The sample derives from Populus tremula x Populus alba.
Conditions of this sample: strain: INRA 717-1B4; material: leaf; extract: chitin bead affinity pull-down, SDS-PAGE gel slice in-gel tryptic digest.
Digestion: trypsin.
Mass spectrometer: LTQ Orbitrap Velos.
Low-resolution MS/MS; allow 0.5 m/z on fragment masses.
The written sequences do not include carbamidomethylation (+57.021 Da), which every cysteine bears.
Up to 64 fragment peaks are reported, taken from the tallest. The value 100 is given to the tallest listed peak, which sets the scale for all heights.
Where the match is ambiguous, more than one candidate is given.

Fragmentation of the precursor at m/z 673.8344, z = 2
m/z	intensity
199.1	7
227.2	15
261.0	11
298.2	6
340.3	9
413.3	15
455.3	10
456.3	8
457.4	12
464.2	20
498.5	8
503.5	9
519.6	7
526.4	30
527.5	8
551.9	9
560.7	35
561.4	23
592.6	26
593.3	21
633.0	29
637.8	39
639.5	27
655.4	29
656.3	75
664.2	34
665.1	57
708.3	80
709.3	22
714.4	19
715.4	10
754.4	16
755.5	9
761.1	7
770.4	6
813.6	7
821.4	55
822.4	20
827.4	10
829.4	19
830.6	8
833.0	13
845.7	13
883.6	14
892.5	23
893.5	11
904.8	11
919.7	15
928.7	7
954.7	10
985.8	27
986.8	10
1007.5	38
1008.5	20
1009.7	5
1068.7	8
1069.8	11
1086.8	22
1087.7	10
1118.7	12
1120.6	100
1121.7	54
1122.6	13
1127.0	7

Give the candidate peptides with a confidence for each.
IILDALDECER
Chance of being right: 99%
Alternatives: n/a

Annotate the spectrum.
{"464.2": "y3", "593.3": "y4", "708.3": "y5", "821.4": "y6", "892.5": "y7", "1007.5": "y8", "1120.6": "y9", "560.7": "y9^2+", "227.2": "b2", "340.3": "b3", "455.3": "b4", "526.4": "b5", "639.5": "b6", "754.4": "b7", "883.6": "b8", "199.1": "a2", "665.1": "precursor-18^2+", "527.5": "b5 isotope", "709.3": "y5 isotope", "755.5": "b7 isotope", "822.4": "y6 isotope", "893.5": "y7 isotope", "1008.5": "y8 isotope", "1121.7": "y9 isotope"}

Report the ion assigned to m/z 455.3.
m/z 455.3 corresponds to b4, i.e. the first 4 residues (IILD), charge 1+.